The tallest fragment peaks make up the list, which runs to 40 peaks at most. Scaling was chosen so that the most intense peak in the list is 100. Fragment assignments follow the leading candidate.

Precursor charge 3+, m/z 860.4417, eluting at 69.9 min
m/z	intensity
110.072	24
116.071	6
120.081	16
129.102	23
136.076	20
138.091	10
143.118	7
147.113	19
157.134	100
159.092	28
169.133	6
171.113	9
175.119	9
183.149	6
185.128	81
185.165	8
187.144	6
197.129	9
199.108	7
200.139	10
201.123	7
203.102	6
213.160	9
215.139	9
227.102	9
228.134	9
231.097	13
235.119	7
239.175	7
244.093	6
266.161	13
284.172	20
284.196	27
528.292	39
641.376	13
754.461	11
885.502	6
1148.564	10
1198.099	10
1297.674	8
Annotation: 110.07 Imm-H | 120.08 Imm-F | 129.10 y(1)-H2O | 136.08 Imm-Y | 147.11 y(1) | 157.13 a(2) | 159.09 Imm-W | 171.11 int TP-CO | 185.13 b(2) | 185.17 int IV-CO | 199.11 int TP | 201.12 int VT | 203.10 int TT | 213.16 int IV | 227.10 int PE | 235.12 int PH | 244.09 int EN | 266.16 y(2)-H2O | 284.17 y(2) | 284.20 b(3) | 528.29 y(4) | 641.38 y(5) | 754.46 y(6) | 885.50 y(7) | 1198.10 y(20)^2 | 1297.67 y(10)
Proposed peptide: AIVYENGPHVTTPEWMLLPFHK (confidence 90%)
Modifications: none
Molecular formula: C122H179N29O31S
Calculated monoisotopic mass: 2578.3043 Da
Precursor error: -0.4 ppm
Explained intensity: 82%
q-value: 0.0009
Protein's organism: Bacillus subtilis
Observed mass: 2578.303 Da

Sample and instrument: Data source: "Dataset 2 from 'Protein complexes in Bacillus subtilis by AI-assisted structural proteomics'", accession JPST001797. Species sampled: Bacillus subtilis subsp. subtilis str. 168. Conditions of this sample: strain: 168; material: cell debris (insoluble fraction); treatment: in-cell crosslinking with DSSO; fraction: SCX 7, SEC 7. The protease used was trypsin. Instrument used: Q Exactive HF.